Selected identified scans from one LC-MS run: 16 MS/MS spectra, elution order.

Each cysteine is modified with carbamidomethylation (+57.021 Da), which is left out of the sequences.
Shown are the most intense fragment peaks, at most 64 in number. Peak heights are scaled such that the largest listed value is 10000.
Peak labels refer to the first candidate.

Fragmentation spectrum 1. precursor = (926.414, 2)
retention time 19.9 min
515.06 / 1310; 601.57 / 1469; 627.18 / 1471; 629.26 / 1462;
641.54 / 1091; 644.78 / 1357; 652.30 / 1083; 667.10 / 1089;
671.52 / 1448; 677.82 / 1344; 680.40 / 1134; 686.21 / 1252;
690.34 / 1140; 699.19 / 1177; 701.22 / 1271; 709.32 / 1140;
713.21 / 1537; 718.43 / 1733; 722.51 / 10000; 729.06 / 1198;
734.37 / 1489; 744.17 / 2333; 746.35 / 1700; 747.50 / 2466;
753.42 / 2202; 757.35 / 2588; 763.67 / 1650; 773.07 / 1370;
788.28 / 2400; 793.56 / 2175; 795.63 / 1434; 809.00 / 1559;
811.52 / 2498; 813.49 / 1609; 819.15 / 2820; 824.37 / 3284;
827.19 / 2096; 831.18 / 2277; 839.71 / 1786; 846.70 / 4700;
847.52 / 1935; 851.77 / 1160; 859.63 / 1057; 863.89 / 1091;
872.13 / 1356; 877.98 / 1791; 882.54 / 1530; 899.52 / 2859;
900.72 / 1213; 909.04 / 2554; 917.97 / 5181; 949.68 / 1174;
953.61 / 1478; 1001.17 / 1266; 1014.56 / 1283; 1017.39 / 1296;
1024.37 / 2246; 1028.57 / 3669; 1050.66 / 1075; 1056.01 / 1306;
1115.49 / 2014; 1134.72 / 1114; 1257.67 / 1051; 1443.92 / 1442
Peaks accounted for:
mz,ion
515.06,y9++
652.30,b7
709.32,b8
722.51,y14++
811.52,y7-NH3
824.37,b9
882.54,y8-NH3
899.52,y8
900.72,y8 iso1
1024.37,b11
1028.57,y9
1257.67,y12
Interpretation: GVHDGEGGDEAPSPSRER, almost certain, 99%
Explained intensity: 26% | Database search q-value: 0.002 | Order not shown by the fragments: G1-D4, G5-E6, P12-R18

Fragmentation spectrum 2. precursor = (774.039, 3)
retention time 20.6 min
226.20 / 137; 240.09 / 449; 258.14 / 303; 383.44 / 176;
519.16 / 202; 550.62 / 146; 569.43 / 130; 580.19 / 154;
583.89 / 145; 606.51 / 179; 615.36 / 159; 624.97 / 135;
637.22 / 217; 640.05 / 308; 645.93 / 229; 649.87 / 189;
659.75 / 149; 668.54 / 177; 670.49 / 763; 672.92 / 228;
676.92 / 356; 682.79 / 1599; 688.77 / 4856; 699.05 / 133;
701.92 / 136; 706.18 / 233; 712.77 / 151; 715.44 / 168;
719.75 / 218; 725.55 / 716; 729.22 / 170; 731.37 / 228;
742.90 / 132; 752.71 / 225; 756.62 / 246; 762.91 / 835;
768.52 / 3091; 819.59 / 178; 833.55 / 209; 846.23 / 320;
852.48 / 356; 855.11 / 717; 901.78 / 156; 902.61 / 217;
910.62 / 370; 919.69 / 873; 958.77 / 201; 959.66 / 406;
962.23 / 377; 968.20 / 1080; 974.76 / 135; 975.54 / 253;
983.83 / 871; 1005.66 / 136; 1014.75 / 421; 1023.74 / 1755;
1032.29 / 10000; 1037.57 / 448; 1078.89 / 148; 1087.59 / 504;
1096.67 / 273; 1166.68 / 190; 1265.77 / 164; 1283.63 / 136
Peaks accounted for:
mz,ion
240.09,b2-H2O
258.14,b2
682.79,y18-H2O+++ or y18-NH3+++
688.77,y18+++
852.48,y7
855.11,y15++
910.62,y16-H2O++
919.69,y16++
962.23,b17++
983.83,y17++
1032.29,y18++
1283.63,b11
Interpretation: EQPQEASREVEGQSPNRHNK, almost certain, 99%
Explained intensity: 54% | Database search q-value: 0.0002 | Order not shown by the fragments: E1-Q2, A6-E11, G12-Q13, S14-R17, H18-K20

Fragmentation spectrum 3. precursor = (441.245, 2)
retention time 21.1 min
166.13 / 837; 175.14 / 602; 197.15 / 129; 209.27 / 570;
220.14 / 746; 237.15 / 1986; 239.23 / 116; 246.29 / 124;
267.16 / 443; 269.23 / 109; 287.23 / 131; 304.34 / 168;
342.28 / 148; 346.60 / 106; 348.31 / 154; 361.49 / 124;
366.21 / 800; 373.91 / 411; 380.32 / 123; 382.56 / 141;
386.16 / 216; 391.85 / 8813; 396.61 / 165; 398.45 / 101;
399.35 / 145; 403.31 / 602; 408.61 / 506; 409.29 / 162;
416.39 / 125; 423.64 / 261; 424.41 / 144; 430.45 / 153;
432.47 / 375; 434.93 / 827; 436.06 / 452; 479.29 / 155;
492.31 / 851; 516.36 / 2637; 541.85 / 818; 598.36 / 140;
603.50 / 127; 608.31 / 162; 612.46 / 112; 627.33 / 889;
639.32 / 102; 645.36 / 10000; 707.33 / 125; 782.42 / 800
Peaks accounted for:
mz,ion
175.14,y1
209.27,a2
220.14,b2-NH3
237.15,b2
366.21,b3
386.16,y3-NH3
391.85,y6++
403.31,y3
432.47,precursor-H2O++
516.36,y4
627.33,y5-H2O
645.36,y5
782.42,y6
Interpretation: VHEILDR, highly likely, 95%
Explained intensity: 77% | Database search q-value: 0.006 | Order not shown by the fragments: L5-D6

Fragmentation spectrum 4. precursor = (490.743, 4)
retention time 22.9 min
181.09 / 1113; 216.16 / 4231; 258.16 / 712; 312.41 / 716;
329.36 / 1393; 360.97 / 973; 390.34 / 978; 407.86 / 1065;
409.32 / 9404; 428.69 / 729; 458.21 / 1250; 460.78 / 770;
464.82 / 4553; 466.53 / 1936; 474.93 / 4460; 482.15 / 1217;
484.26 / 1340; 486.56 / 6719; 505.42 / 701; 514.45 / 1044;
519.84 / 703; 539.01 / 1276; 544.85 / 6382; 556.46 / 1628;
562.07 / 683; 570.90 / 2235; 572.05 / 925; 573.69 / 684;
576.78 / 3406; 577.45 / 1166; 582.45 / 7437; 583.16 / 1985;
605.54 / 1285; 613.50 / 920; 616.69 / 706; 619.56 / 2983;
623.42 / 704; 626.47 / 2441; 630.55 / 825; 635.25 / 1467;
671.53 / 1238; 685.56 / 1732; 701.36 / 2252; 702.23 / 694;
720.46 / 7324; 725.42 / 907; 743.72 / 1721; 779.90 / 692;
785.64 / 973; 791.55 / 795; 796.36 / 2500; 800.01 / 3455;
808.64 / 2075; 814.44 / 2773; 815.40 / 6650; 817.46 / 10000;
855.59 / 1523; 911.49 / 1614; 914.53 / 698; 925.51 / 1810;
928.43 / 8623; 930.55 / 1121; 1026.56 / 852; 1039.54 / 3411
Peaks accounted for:
mz,ion
216.16,b2
258.16,y2-H2O
329.36,b3 or b6++
360.97,y6++
409.32,y7++
466.53,y8++
484.26,b5-NH3
544.85,y15+++
582.45,y16+++
605.54,b17+++ or y5-H2O
623.42,y5
720.46,y6
817.46,y7
914.53,y8-NH3
Interpretation: SQLGDRDGAENPPHPIEK, almost certain, 99%
Explained intensity: 36% | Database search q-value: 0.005 | Order not shown by the fragments: S1-Q2, G4-E10, H14-K18

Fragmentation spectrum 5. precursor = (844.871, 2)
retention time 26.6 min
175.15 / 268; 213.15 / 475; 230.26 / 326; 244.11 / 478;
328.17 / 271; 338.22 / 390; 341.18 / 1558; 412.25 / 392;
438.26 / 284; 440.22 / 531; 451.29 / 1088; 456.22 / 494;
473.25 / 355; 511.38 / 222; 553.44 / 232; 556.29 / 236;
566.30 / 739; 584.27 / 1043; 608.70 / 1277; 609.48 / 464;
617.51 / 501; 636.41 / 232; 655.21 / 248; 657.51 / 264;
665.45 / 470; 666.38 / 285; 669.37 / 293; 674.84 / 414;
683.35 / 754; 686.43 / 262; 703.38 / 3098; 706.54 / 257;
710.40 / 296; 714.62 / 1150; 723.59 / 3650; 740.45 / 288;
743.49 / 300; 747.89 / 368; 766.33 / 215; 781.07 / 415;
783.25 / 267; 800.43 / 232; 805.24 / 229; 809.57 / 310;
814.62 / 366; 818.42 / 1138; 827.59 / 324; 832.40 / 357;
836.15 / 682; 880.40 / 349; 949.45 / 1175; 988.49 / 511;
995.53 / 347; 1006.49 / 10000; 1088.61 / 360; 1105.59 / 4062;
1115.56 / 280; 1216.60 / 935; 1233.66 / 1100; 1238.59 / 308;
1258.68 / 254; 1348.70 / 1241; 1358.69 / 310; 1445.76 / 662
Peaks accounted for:
mz,ion
175.15,y1
244.11,b3
338.22,y2
341.18,b4
438.26,b5-H2O
451.29,y3
456.22,b5
556.29,a6
584.27,b6
617.51,y10++
665.45,b7-H2O
674.84,y11++
683.35,b7
686.43,y5-NH3
703.38,y5
714.62,y12-H2O++
723.59,y12++
740.45,b8
781.07,y13++
809.57,y14++
818.42,y6
949.45,y7
988.49,y8-H2O
1006.49,y8
1088.61,y9-NH3
1105.59,y9
1216.60,y10-NH3
1233.66,y10
1238.59,b12
1348.70,y11
1445.76,y12
Interpretation: AGDPDQVGMDHDIYR, almost certain, 99%
Explained intensity: 76% | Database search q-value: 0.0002 | Order not shown by the fragments: H11-D12

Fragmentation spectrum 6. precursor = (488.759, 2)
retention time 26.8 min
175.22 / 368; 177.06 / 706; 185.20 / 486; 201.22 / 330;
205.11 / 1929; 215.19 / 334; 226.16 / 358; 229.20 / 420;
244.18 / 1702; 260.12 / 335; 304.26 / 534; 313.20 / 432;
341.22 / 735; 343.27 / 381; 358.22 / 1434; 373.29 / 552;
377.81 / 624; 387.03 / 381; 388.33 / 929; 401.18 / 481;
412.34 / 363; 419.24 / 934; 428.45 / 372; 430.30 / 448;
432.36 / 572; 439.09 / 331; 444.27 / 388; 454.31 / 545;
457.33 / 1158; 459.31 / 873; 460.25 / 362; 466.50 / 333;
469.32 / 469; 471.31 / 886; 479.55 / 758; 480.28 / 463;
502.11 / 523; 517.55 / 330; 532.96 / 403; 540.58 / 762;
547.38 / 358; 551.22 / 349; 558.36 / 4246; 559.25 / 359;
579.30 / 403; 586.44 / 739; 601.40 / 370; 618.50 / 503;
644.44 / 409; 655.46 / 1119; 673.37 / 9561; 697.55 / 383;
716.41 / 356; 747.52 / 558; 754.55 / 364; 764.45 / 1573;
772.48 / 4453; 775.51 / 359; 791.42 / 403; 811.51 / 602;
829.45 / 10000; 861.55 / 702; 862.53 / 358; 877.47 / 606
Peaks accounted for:
mz,ion
177.06,a2
205.11,b2
226.16,y2-H2O
244.18,y2
304.26,b3
341.22,y3-NH3
358.22,y3
401.18,b4-H2O
419.24,b4
457.33,y4
558.36,y5
559.25,y5 iso1
601.40,b6-H2O
673.37,y6
716.41,b7-NH3
772.48,y7
811.51,y8-H2O
829.45,y8
Interpretation: FGVDTVNPK, almost certain, 99%
Explained intensity: 63% | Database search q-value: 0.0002 | Order not shown by the fragments: P8-K9

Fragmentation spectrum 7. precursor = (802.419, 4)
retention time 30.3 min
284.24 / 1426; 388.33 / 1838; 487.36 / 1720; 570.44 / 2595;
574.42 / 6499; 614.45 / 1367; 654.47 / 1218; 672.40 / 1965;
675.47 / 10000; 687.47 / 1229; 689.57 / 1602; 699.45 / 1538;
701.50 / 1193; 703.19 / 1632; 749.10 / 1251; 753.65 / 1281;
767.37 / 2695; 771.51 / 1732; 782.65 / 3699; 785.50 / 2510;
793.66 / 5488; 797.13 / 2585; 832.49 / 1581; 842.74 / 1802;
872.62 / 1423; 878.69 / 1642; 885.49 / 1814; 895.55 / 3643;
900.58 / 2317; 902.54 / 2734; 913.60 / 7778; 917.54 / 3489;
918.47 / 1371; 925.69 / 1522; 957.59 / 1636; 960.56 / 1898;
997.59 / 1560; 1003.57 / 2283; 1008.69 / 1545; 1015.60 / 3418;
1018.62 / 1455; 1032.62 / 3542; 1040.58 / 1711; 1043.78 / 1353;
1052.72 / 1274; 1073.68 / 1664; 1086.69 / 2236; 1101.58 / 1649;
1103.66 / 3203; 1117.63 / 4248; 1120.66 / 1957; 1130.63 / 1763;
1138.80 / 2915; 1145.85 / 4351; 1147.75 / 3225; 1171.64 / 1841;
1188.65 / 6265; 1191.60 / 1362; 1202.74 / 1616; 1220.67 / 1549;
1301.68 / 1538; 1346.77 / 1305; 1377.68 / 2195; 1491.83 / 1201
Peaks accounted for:
mz,ion
388.33,y3
487.36,y4
570.44,a5
574.42,y5
675.47,y6
699.45,b6
785.50,y7-H2O
842.74,b15++
878.69,b24+++
895.55,b8-H2O
913.60,b8
917.54,y8
918.47,y8 iso1
957.59,b17-H2O++
1015.60,y9-NH3
1032.62,y9
1043.78,b19-H2O++
1052.72,b19++
1103.66,y10
1138.80,y21-H2O++
1145.85,b21++
1147.75,y21++
1202.74,b22++
Interpretation: LIEKNTTIPTEESKVFTTAADNQTSVNVR, highly likely, 90%
Explained intensity: 47% | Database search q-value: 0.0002 | Order not shown by the fragments: L1-T6, T7-I8, P9-V15, F16-A19, N27-R29

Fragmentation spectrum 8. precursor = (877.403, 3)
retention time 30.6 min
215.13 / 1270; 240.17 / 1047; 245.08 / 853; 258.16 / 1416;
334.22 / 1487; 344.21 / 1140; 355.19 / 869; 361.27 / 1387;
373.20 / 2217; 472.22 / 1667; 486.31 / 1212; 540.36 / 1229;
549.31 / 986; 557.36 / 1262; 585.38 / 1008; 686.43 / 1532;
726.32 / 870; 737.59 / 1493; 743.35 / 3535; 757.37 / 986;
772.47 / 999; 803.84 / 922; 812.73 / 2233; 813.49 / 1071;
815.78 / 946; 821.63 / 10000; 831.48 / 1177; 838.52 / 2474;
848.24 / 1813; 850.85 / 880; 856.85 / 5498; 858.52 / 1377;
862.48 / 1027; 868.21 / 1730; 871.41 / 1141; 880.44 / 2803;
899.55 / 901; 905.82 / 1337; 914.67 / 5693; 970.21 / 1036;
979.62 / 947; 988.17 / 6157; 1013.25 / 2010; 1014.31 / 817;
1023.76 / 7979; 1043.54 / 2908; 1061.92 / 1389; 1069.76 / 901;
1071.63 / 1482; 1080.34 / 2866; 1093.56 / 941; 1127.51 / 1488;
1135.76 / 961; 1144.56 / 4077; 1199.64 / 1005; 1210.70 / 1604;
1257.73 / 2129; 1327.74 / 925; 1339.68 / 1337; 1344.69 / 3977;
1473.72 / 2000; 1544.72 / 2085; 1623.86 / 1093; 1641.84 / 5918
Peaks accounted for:
mz,ion
215.13,b2
258.16,y2-NH3
344.21,b3
472.22,b4
549.31,y4
557.36,a5
585.38,b5
686.43,y5
726.32,y6-NH3
737.59,y12++
743.35,y6
821.63,y14++
856.85,y15++
862.48,y7-H2O
871.41,precursor-H2O+++
880.44,y7
914.67,y16++
988.17,y17++
1023.76,y18++
1043.54,y8
1080.34,y19++
1127.51,y9-NH3
1144.56,y9
1199.64,y21-H2O++
1257.73,y10
1344.69,y11
1473.72,y12
1544.72,y13
1641.84,y14
Interpretation: VDEQLAFDAPAESLTYHGHCNQK, almost certain, 99%
Explained intensity: 66% | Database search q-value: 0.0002 | Order not shown by the fragments: V1-D2, C20-K23

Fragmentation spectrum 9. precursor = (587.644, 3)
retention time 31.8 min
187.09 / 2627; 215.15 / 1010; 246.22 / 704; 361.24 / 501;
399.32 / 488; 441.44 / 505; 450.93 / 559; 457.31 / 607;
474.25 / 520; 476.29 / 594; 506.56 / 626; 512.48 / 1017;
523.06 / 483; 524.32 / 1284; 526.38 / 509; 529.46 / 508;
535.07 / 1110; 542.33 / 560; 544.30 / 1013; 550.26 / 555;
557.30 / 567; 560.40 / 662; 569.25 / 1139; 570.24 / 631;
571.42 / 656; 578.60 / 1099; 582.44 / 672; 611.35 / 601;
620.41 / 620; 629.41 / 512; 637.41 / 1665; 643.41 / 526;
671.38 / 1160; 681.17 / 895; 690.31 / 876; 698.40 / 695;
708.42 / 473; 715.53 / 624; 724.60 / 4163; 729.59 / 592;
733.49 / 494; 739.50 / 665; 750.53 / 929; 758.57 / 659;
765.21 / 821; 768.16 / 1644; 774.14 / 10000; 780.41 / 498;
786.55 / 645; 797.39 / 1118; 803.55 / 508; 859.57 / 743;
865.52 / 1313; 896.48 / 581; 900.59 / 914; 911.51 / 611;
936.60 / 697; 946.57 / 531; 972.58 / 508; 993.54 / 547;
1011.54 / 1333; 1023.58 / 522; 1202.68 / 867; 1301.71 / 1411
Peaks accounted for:
mz,ion
187.09,a2
215.15,b2
246.22,y2
361.24,y3
524.32,y4
557.30,b5
620.41,y5-NH3
637.41,y5
643.41,a6
671.38,b6
681.17,y12++
724.60,y13++
733.49,y6-NH3
750.53,y6
758.57,b14++
774.14,y14++
865.52,y7
896.48,b9
936.60,y8
1011.54,b10
Interpretation: DVVSRNPGADIIYDVK, almost certain, 99%
Explained intensity: 50% | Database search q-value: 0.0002 | Order not shown by the fragments: D1-V2, P7-G8, V15-K16

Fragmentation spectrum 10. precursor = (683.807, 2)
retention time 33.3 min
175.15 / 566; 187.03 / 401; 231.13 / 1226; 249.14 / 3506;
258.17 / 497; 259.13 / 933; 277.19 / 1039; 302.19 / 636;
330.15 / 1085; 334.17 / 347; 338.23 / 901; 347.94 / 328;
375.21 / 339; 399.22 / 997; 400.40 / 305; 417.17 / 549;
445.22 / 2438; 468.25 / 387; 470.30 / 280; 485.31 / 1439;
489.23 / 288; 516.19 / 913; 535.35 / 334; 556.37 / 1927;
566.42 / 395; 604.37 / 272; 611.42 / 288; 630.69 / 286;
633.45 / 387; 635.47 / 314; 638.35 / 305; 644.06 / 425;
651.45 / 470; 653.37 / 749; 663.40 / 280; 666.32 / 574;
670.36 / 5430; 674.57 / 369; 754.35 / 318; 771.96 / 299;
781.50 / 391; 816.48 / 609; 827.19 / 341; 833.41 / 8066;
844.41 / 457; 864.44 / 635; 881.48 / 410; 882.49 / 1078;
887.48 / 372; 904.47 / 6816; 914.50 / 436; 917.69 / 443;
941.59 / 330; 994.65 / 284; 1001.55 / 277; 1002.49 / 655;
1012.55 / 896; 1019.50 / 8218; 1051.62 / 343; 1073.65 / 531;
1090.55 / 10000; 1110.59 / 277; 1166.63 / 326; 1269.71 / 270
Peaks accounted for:
mz,ion
175.15,y1
249.14,a2
259.13,b2-H2O
277.19,b2
330.15,b3-H2O
338.23,y2
445.22,b4-H2O
468.25,y3-NH3
485.31,y3
516.19,b5-H2O
556.37,y4
653.37,y5-NH3
670.36,y5
816.48,y6-NH3
833.41,y6
864.44,b8-H2O
882.49,b8
887.48,y7-NH3
904.47,y7
1002.49,y8-NH3
1012.55,b9-NH3
1019.50,y8
1090.55,y9
Interpretation: EFADAYNAFYR, almost certain, 99%
Explained intensity: 78% | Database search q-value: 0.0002 | Order not shown by the fragments: E1-F2

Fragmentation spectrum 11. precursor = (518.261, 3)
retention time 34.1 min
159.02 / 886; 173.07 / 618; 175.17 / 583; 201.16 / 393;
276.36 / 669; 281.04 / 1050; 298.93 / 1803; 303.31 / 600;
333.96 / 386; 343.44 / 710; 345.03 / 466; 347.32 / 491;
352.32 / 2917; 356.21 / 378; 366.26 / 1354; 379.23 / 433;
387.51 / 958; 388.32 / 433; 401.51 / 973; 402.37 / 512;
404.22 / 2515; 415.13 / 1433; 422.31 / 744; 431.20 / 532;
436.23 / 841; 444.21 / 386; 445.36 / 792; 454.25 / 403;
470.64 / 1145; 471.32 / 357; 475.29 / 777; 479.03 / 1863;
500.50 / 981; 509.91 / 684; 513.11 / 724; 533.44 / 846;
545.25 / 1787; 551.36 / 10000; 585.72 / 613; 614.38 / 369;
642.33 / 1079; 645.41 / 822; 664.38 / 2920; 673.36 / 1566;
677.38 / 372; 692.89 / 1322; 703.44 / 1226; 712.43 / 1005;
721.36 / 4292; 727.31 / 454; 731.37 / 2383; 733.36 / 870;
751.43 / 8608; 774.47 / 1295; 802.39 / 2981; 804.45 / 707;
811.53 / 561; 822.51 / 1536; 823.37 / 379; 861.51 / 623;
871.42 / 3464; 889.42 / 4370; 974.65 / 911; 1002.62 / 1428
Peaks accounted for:
mz,ion
159.02,Imm-W
175.17,y1
276.36,y4++
303.31,y2
366.26,b5++
404.22,y3
436.23,b7-H2O++
445.36,b7++
545.25,b4
551.36,y4
664.38,y5
727.31,y11++
731.37,b5
751.43,y6
802.39,b6
804.45,y7-H2O
822.51,y7
823.37,y7 iso1
871.42,b7-H2O
889.42,b7
1002.62,b8
Interpretation: VRECWASLFTQR, almost certain, 99%
Explained intensity: 55% | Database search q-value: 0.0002 | Order not shown by the fragments: R2-C4

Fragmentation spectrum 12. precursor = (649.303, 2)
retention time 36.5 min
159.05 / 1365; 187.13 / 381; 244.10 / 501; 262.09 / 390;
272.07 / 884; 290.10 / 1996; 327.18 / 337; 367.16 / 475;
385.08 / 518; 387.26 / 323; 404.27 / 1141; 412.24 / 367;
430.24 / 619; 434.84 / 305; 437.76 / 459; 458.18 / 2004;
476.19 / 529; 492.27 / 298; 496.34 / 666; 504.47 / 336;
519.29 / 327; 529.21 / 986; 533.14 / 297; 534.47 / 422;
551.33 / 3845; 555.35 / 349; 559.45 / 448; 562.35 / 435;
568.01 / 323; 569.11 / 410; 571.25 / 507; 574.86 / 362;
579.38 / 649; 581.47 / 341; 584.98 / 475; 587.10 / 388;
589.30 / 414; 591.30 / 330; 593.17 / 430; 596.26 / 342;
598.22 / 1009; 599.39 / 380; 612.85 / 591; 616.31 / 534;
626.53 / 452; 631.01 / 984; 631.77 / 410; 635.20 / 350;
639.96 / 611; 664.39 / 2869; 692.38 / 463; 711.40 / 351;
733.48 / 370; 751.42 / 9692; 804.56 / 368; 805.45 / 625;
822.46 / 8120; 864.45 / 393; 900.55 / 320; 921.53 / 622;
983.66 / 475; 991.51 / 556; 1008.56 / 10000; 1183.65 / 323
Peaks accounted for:
mz,ion
159.05,Imm-W
262.09,a2
272.07,b2-H2O
290.10,b2
387.26,y3-NH3
404.27,y3
458.18,b3-H2O
476.19,b3
519.29,a4
529.21,b4-H2O
551.33,y4
616.31,b5-H2O
664.39,y5
733.48,y6-H2O
751.42,y6
805.45,y7-NH3
822.46,y7
991.51,y8-NH3
1008.56,y8
Interpretation: ECWASLFTQR, almost certain, 99%
Explained intensity: 70% | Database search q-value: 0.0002 | Order not shown by the fragments: E1-C2, T8-R10

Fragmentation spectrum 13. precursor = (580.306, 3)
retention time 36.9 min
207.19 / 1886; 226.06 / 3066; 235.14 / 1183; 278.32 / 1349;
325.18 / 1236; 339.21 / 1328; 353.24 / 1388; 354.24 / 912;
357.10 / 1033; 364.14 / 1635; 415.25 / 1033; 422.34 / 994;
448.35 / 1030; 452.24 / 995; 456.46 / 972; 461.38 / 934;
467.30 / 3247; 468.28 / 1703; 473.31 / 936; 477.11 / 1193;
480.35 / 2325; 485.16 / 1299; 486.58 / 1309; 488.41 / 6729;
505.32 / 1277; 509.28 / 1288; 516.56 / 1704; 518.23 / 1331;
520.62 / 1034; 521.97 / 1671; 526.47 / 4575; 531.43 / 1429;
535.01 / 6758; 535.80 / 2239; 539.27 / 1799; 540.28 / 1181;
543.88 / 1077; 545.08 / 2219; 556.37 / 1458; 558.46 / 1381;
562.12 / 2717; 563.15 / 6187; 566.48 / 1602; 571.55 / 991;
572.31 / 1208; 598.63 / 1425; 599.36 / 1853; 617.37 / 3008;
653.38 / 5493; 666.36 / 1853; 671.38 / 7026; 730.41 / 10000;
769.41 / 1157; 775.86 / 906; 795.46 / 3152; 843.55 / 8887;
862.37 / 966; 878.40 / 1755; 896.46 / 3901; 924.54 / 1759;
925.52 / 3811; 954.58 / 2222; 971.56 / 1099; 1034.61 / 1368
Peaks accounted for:
mz,ion
278.32,y2
353.24,b4-NH3
422.34,y7++
467.30,b5-H2O
486.58,y8++
488.41,y4
505.32,b10++
535.01,y9++
539.27,b6-NH3
556.37,b6
562.12,b11++
599.36,y5-H2O
617.37,y5
653.38,b7-H2O
671.38,b7
730.41,y6
843.55,y7
878.40,b9-H2O
896.46,b9
954.58,y8-NH3
971.56,y8
Interpretation: QGALDADPQLLEPIMK, almost certain, 99%
Explained intensity: 51% | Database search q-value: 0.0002 | Order not shown by the fragments: Q1-A6, P13-I14, M15-K16

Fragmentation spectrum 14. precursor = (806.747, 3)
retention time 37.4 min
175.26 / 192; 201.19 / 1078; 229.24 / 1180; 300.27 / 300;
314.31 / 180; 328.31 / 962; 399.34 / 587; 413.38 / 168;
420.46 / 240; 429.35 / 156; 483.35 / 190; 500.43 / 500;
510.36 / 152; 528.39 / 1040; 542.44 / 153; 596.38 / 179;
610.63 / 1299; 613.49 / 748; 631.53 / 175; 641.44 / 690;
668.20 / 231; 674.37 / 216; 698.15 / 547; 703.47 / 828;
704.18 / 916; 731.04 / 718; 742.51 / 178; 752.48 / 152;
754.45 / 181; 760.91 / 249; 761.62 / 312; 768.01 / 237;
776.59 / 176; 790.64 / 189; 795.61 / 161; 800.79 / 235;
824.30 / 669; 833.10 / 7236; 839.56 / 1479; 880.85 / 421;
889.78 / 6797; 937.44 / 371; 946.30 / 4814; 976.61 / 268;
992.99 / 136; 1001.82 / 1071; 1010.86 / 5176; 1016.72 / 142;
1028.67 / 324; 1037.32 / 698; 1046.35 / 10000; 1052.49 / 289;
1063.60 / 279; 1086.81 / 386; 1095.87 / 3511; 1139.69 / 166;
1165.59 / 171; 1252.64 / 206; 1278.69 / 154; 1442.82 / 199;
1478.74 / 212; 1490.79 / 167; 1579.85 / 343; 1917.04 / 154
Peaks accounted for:
mz,ion
175.26,y1
201.19,a2
229.24,b2
300.27,a3
328.31,b3
399.34,b4
420.46,y7++
500.43,y4
528.39,b5
610.63,y10++
613.49,y5
641.44,b6
674.37,y18+++
703.47,y12++
731.04,y20+++
742.51,y6
760.91,y13++
833.10,y15++
839.56,y7
889.78,y16++
946.30,y17++
976.61,y8
1001.82,y18-H2O++
1010.86,y18++
1037.32,y19-H2O++
1046.35,y19++
1063.60,y9
1086.81,y20-H2O++
1095.87,y20++
1442.82,b14
1579.85,b15
Interpretation: DIVAELLGSDADRSHPELPVER, almost certain, 99%
Explained intensity: 87% | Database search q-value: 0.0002 | Order not shown by the fragments: D1-I2, G8-S9, A11-D12, P19-E21

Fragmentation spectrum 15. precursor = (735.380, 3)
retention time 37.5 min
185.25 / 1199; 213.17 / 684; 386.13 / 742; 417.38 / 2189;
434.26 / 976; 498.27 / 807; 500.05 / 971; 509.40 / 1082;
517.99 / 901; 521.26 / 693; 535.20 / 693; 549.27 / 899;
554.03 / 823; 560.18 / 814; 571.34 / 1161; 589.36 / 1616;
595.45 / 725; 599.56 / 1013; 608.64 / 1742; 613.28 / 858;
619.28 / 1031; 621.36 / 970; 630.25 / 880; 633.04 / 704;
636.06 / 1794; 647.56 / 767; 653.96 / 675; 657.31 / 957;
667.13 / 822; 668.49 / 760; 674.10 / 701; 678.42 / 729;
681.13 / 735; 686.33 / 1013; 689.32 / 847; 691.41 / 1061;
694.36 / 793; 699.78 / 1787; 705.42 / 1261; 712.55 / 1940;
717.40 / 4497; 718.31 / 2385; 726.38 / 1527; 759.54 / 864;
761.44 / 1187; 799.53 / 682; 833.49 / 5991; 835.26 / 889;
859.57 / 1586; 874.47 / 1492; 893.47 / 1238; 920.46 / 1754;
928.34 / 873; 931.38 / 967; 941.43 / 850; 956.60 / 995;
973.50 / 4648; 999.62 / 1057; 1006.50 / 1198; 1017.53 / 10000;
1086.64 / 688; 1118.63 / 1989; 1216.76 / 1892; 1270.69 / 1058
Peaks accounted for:
mz,ion
185.25,a2
213.17,b2
417.38,y8++
509.40,y10++
521.26,y4
560.18,y11++
571.34,a6
686.33,b13++
694.36,b7-H2O
712.55,b7
833.49,y8
859.57,b8
920.46,y9
956.60,b9-NH3
1017.53,y10
1086.64,b10
1118.63,y11
Interpretation: IVGDDVIFNITPSPGASTCLK, almost certain, 99%
Explained intensity: 38% | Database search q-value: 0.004 | Order not shown by the fragments: I1-V2, G3-I7, N9-I10, P14-S17, T18-K21

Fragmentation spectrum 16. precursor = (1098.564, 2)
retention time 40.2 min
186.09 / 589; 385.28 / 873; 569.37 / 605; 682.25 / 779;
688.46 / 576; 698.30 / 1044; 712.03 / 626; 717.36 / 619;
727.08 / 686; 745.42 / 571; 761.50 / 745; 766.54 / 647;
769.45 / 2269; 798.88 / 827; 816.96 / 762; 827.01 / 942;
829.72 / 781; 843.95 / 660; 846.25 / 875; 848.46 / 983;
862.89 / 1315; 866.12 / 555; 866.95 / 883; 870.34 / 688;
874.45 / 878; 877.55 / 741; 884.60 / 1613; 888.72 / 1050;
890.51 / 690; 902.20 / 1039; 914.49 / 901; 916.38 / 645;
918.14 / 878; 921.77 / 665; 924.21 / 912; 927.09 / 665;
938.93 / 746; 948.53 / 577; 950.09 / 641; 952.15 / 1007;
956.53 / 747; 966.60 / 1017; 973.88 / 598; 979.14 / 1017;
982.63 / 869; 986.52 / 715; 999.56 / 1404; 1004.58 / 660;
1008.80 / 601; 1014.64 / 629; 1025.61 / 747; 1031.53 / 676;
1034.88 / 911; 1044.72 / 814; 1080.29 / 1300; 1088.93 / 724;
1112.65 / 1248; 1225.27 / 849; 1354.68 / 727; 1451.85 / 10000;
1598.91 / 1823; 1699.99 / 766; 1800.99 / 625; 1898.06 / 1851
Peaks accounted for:
mz,ion
186.09,b2
385.28,y3
698.30,y6
745.42,b7
769.45,y7
884.60,y8
999.56,y9
1112.65,y10
1354.68,y12
1451.85,y13
1598.91,y14
1699.99,y15
1800.99,y16
1898.06,y17
Interpretation: GQLPTTFPELLDDAPTDLPR, almost certain, 99%
Explained intensity: 39% | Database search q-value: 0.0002 | Order not shown by the fragments: G1-Q2, E9-L10, P15-D17, L18-R20

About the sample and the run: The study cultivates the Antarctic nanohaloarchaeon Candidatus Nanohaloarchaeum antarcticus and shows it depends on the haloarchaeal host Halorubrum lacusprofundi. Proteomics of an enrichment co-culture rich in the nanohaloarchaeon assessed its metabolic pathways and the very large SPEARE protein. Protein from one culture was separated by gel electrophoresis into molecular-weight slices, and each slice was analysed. Sample details: run type: fraction series; organism: Candidatus Nanohaloarchaeum antarcticus with Halorubrum lacusprofundi (enrichment co-culture); material: cells (whole cell protein extract); extract: SDS-PAGE gel slice, in-gel trypsin digest; fraction: gel slice 95-175 kDa. The digestion used trypsin. Measurements were performed with Orbitrap Fusion Lumos as the instrument. Fragment tolerance: 0.5 m/z.